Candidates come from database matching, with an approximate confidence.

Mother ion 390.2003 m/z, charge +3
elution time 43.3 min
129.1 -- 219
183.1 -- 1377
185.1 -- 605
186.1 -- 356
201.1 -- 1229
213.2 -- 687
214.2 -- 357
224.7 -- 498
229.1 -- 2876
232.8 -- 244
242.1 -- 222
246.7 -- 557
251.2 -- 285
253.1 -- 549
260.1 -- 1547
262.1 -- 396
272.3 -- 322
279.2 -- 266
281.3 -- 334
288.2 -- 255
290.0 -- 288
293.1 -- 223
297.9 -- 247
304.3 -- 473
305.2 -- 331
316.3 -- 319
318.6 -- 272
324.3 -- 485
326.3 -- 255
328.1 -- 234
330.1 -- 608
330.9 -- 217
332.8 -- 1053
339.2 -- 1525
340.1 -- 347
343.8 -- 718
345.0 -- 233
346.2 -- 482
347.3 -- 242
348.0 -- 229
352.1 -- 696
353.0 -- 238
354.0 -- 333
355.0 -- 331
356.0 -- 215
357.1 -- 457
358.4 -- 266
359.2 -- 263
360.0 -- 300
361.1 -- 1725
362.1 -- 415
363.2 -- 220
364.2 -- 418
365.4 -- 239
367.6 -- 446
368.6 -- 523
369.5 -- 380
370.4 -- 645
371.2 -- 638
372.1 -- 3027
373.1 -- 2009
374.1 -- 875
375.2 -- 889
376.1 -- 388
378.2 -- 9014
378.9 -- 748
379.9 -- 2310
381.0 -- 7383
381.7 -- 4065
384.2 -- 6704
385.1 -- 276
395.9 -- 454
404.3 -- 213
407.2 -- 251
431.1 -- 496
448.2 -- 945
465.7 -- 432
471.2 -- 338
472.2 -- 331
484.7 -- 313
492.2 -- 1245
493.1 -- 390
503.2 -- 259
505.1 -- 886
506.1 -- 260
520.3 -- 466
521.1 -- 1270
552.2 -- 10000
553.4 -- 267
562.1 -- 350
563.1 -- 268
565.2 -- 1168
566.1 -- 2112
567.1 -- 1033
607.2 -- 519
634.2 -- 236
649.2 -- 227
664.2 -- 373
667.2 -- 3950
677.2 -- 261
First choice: LHLQN[Deamidated]GGSWR - almost certain, 98%
Mods: deamidation on N5
Elemental formula: C51H77N17O15
Calculated mass: 1167.5785 Da
Matched intensity: 17%
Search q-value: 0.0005
Protein match: D-mannonate oxidoreductase (uxuB, P39160)
Species: Escherichia coli
Stretches of unproven order: L1-L3, W9-R10
Peaks accounted for: 332.8: b6^2+; 339.2: y6^2+; 361.1: y2; 362.1: y2 13C; 364.2: b3; 384.2: precursor-H2O^3+; 448.2: y3; 492.2: b4; 493.1: b4 13C; 505.1: y4; 506.1: y4 13C; 562.1: y5; 607.2: b5; 664.2: b6; 677.2: y6

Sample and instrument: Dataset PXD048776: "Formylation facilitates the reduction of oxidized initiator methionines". The sample derives from Escherichia coli. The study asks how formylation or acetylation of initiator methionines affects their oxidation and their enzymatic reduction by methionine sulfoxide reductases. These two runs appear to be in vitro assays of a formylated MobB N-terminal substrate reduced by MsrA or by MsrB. Conditions of this sample: method: C18 nanoLC, Orbitrap Fusion Lumos, positive mode, DDA CID. Protease: trypsin. Fragmentation method: CID. Fragment tolerance: 0.5 m/z.